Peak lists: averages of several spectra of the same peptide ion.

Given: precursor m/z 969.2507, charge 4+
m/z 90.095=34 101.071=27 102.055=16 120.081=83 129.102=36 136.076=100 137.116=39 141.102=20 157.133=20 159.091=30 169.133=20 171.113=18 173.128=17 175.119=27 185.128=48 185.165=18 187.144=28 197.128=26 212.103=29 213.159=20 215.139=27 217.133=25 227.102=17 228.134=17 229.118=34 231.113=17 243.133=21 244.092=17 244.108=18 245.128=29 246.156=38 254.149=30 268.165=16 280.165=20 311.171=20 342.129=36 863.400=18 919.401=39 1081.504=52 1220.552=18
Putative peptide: FTLSQPFAPFLYTLANDGASIINPAVLKEHAADDAR (60%) or none of these (40%)
Ion assignments: 101.071 immonium Q; 102.055 immonium E; 120.081 immonium F; 136.076 immonium Y; 175.119 y_1; 231.113 b_2-H2O; 244.092 internal DGA; 246.156 y_2; 268.165 internal PAV

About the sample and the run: Sample origin: Escherichia coli. Precursors were fragmented using HCD.